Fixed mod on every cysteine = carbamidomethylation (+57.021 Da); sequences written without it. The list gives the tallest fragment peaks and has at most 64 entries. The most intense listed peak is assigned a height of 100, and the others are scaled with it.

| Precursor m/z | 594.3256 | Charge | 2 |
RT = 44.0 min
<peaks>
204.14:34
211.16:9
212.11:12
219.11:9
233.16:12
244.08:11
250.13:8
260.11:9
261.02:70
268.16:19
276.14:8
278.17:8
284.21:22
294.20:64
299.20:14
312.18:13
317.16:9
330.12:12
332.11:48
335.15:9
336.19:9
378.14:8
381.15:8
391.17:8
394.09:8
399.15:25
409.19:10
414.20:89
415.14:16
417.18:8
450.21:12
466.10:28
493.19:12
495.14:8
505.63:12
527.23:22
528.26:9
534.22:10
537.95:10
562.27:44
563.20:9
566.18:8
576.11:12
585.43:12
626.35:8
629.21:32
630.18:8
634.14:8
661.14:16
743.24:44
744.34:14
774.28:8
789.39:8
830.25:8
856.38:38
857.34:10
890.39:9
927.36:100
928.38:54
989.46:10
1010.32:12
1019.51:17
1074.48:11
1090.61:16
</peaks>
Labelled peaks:
mz,ion
414.20,y4+
562.27,b5+
204.14,y2+
399.15,b4+
284.21,b3+
527.23,y5+
1019.51,y9+
661.14,b6+
1090.61,y10+
415.14,y4+ isotope
299.20,y3-H2O+
585.43,p-H2O++
528.26,y5+ isotope
317.16,y3+
563.20,b5+ isotope
626.35,y6+
774.28,b7+
789.39,y7+
381.15,b4-H2O+
Proposed sequence: PADDYVLPIGK (prob. 90%)
Modifications: none | Molecular formula: C55H86N12O17 | Intensity explained: 31% | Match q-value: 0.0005 | Protein: 2-oxoisovalerate dehydrogenase subunit beta (bfmBAB, P37941) | Residues: 185-195 | Taxon: Bacillus subtilis | Measured neutral mass: 1186.637 Da

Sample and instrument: The specimen is from Bacillus subtilis subsp. subtilis NCIB 3610 = ATCC 6051 = DSM 10. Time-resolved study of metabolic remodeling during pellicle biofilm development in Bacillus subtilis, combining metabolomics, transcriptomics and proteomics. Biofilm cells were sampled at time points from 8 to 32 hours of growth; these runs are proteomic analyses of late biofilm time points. Experimental condition: strain: NCIB 3610; material: pellicle biofilm cells; time: 32 h. Enzyme: trypsin. The spectra were recorded with HCD fragmentation. MS2 resolution: low (0.5 m/z tolerance).